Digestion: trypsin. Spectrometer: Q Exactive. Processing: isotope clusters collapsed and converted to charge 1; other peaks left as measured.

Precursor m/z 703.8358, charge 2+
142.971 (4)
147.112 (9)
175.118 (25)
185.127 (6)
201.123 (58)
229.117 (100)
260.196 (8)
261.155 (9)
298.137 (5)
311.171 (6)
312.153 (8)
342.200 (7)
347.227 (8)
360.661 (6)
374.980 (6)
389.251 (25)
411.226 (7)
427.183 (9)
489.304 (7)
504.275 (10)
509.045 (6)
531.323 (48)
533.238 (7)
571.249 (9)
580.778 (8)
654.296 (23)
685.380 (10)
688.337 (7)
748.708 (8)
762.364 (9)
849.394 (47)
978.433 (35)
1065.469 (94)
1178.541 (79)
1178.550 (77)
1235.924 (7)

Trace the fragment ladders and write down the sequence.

At charge 2+, a precursor m/z of 703.8358 gives a neutral mass of 1405.657 Da.

Reading from the C-terminal end, the y series starts at water plus a proton (19.018):
y1 147.112: +128.094 = K
y? 261.155: +114.043 = maybe N, or G + G
y? 389.251: +128.096 = K
y? 504.275: +115.024 = D
y? 762.364: +258.089 = maybe E + E
y? 849.394: +87.030 = S
y? 978.433: +129.039 = E
y? 1065.469: +87.036 = S
y? 1178.550: +113.081 = L/I
MH+ exceeds the last y ion by 228.11, corresponding to possibly D + L/I, or E + V

From a start of one proton (1.007), the b ions read from the N-terminal end:
b2 229.117: +228.110 = possibly D + L/I, or E + V, or M + P
b3 342.200: +113.083 = L/I

Together the steps give <gap 228.110>LSES<gap 258.089>DK<gap 114.043>K, with each open stretch written as its mass. L is written for L/I.

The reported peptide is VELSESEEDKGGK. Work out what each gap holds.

The gap of 228.110 is VE, calculated 228.111.
The gap of 258.089 is EE, calculated 258.085.
The gap of 114.043 is GG, calculated 114.043.
Its calculated mass is 1405.657 Da, and the precursor gives 1405.657.

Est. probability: 99%
Peak assignments:
229.117,b2
1065.469,y10
1178.550,y11
201.123,a2
849.394,y8
978.433,y9
389.251,y4
654.296,y12(2+)
504.275,y5
147.112,y1
762.364,y7
261.155,y3
580.778,y11-H2O(2+)
533.238,y10(2+)
411.226,b4-H2O
342.200,b3